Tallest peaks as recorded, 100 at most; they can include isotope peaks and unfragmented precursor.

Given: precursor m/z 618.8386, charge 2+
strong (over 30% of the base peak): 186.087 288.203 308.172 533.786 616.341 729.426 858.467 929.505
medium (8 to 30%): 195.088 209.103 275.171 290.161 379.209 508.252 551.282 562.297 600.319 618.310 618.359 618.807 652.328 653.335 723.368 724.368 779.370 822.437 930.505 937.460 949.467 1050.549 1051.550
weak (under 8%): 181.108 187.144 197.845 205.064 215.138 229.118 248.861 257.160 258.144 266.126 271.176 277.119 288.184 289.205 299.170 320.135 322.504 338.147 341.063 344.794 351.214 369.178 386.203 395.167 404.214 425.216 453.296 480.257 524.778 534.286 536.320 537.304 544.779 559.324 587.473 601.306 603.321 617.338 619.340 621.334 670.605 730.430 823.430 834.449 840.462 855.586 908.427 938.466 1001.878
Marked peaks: 288.203: y2 +LR, 559.324: y5 +GVD, 616.341: y6 +G, 729.426: y7 +L, 858.467: y8 +E, 929.505: y9 +A, 533.786: y10²⁺ +H, 562.297: y11²⁺ +G, 308.172: b3 +LGH, 379.209: b4 +A, 508.252: b5 +E, 621.334: b6 +L, 834.449: b9 +GGV, 949.467: b10 +D, 271.176: y2-NH3, 386.203: y3-NH3, 840.462: y8-H2O, 524.778: y10-H2O²⁺, 290.161: b3-H2O, 603.321: b6-H2O, 351.214: a4, 480.257: a5, 181.108: internal-HA-CO, 195.088: internal-GH, 209.103: internal-HA, 229.118: internal-DL, 266.126: internal-GHA, 320.135: internal-HAE-H2O, 338.147: internal-HAE, 395.167: internal-GHAE, 289.205: y2 isotope, 534.286: y10²⁺ isotope, 730.430: y7 isotope, 930.505: y9 isotope
Sequences that fit:
1. LGHAELGGVDLR | high, 99%
PTMs: none | Theoretical neutral mass: 1235.6622 Da | Explained intensity: 61% | Bond coverage: 9 of 11 | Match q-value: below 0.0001 | From protein: Pentapeptide repeat family protein (CT2067, Q8KAT8) | Protein's organism: Chlorobaculum tepidum | Neutral mass: 1235.663 Da | Stretches of unproven order: G8-V9, L11-R12
Likely interfering peptide: GQLDVATFEQK (2+, m/z 618.32): 186.087: b2, 275.171: y2, 299.170: b3, 404.214: y3, 551.282: y4, 652.328: y5, 723.368: y6, 822.437: y7, 937.460: y8, 1050.549: y9

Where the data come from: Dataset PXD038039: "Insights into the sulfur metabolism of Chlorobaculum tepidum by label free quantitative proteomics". The specimen is from Chlorobaculum tepidum TLS. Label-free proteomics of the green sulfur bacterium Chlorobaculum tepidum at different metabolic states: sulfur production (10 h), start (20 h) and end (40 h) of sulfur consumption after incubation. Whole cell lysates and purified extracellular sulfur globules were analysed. The sample: material: whole cell lysate; time: 40 hours post incubation. The sample was digested using trypsin. Method used for fragmentation: HCD.